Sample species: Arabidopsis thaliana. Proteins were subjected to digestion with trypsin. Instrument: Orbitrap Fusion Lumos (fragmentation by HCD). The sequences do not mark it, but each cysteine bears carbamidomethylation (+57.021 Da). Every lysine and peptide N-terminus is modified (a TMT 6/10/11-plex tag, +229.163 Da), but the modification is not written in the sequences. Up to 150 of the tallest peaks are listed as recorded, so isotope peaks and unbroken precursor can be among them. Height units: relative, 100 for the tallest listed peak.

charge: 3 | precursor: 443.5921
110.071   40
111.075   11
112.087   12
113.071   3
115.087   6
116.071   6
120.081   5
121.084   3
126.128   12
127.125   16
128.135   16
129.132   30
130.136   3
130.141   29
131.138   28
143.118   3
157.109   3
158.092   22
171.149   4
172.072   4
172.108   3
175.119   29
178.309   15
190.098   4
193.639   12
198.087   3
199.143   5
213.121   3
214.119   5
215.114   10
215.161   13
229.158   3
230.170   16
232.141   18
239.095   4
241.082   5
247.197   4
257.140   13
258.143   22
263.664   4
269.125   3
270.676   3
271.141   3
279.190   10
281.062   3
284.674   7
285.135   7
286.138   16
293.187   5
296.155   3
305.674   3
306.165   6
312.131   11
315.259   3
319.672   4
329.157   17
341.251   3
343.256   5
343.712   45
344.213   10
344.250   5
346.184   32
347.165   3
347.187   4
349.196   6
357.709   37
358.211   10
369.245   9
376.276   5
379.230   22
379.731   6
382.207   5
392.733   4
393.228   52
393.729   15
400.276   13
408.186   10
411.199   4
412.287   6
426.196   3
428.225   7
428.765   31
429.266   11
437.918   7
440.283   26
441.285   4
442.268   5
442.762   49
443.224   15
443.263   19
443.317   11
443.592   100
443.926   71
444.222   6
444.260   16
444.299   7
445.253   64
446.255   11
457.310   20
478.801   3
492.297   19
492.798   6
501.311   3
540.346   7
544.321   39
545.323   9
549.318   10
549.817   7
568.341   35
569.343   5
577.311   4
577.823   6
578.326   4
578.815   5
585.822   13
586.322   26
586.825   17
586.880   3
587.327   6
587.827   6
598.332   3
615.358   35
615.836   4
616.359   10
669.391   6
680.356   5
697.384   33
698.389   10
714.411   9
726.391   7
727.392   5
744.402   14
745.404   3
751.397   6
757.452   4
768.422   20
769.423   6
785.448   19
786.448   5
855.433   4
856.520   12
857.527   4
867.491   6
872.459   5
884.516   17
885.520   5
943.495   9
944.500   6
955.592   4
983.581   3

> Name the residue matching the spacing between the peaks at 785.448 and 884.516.
A residue mass of 99.068, that of valine (V), matches the observed gap of 99.068.

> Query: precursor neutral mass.
The calculation (m/z − 1.00728) × 3 returns 1327.754 Da.

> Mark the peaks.
175.119 = y1 | 232.141 = y2 | 346.184 = y3 | 445.253 = y4 | 544.321 = y5 | 615.358 = y6 | 744.402 = y7 | 872.459 = y8 | 943.495 = y9 | 193.639 = b1(2+) | 457.310 = b2 | 229.158 = b2(2+) | 293.187 = b3(2+) | 714.411 = b4 | 357.709 = b4(2+) | 785.448 = b5 | 393.228 = b5(2+) | 884.516 = b6 | 983.581 = b7 | 492.297 = b7(2+) | 549.318 = b8(2+) | 577.823 = b9(2+) | 157.109 = y1-H2O | 158.092 = y1-NH3 | 215.114 = y2-NH3 | 329.157 = y3-NH3 | 428.225 = y4-NH3 | 598.332 = y6-NH3 | 726.391 = y7-H2O | 855.433 = y8-NH3 | 440.283 = b2-NH3 | 568.341 = b3-NH3 | 284.674 = b3-NH3(2+) | 697.384 = b4-NH3 | 349.196 = b4-NH3(2+) | 768.422 = b5-NH3 | 867.491 = b6-NH3 | 757.452 = a5 | 856.520 = a6 | 955.592 = a7 | 437.918 = precursor-NH3(3+) | 443.592 = precursor(3+) | 171.149 = internal-VV-CO | 172.072 = internal-NG | 199.143 = internal-VV | 214.119 = internal-VN | 271.141 = internal-VNG | 112.087 = R-NH3 immonium | 230.170 = tag ion | 126.128 = tag reporter | 127.125 = tag reporter | 128.135 = tag reporter | 129.132 = tag reporter | 130.136 = tag reporter | 130.141 = tag reporter | 131.138 = tag reporter | 347.187 = y3 iso1 | 358.211 = b4(2+) iso1 | 393.729 = b5(2+) iso1 | 441.285 = b2-NH3 iso1 | 443.926 = precursor(3+) iso1 | 444.260 = precursor(3+) iso2 | 446.255 = y4 iso1 | 492.798 = b7(2+) iso1 | 545.323 = y5 iso1 | 549.817 = b8(2+) iso1 | 569.343 = b3-NH3 iso1 | 578.326 = b9(2+) iso1 | 616.359 = y6 iso1 | 698.389 = b4-NH3 iso1 | 727.392 = y7-H2O iso1 | 745.404 = y7 iso1 | 769.423 = b5-NH3 iso1 | 786.448 = b5 iso1 | 857.527 = a6 iso1 | 885.520 = b6 iso1 | 944.500 = y9 iso1

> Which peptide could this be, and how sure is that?
RAQEAVVNGR
Probability: 99%

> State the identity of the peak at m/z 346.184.
Peak m/z 346.184 -> y3: the last 3 residues (NGR), charge 1+.

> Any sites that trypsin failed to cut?
Cleavage was missed after R1, for a total of 1.

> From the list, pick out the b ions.
b1, b2, b3, b4, b5, b6, b7, b8 and b9.

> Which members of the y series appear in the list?
y1, y2, y3, y4, y5, y6, y7, y8 and y9.